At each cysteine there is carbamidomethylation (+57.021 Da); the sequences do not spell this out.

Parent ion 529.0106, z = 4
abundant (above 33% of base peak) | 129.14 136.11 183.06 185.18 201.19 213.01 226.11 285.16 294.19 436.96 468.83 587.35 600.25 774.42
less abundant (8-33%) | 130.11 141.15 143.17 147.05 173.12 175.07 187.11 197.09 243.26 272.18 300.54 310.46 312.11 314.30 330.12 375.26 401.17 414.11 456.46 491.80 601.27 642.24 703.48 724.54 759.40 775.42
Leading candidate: AAEEAASTLASSIHPEQCIK, 0.90
Modifications: only the fixed ones | Formula: C88H145N25O33S | Theoretical neutral mass: 2112.0157 Da | Precursor error: -1.2 ppm | Share of listed intensity explained: 29% | Taxon: Rattus norvegicus | Residues whose order the peaks leave open: A5-A10, S11-I13, P15-I19
Peak identities: 129.14 = y(1)-H2O+, 143.17 = b(2)+, 147.05 = y(1)+, 243.26 = y(2)-NH3+, 272.18 = b(3)+, 401.17 = b(4)+, 456.46 = y(7)++, 600.25 = y(10)++, 774.42 = y(6)+, 775.42 = y(6)+ isotope

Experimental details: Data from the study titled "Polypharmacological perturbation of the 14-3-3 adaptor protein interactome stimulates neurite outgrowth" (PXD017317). The analysed material came from Rattus norvegicus. The sample: material: cortical neuron lysate; time: 7 days in vitro; extract: GST-14-3-3 epsilon pull-down. The enzyme used for digestion was trypsin. MS/MS acquired on Orbitrap Fusion. Fragment tolerance: 0.5 m/z.